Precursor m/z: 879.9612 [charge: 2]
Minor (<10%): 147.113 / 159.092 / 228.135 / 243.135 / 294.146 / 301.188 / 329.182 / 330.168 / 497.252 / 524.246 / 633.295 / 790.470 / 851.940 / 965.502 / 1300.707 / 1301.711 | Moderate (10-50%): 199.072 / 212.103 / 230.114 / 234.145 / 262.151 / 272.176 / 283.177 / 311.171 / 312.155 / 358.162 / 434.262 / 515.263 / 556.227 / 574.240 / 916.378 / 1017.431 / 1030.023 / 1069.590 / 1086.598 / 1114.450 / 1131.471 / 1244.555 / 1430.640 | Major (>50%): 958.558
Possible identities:
1) ESLEDVQPAGSLVSLSK (prob. 0.99)
Modified residues: none
Theoretical neutral mass: 1757.9047 Da
Error: +1.8 ppm
Explained intensity: 45%
Backbone bonds with an ion: 8 of 16
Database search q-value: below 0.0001
Precursor neutral mass: 1757.908 Da
Ion assignments: 958.56 y10+, 1069.59 y11-NH3+, 312.16 b3-H2O+, 556.23 b5-H2O+, 434.26 y4+, 358.16 internal LED, 574.24 b5+, 199.07 b2-H2O+, 234.15 y2+, 243.14 internal LE, 790.47 y8+, 1301.71 y13+ 13C, 1300.71 y13+, 330.17 b3+, 329.18 internal AGSL, 147.11 y1+, 228.14 internal VQ

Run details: The peptides come from proteins digested with trypsin. The fragments were produced by HCD.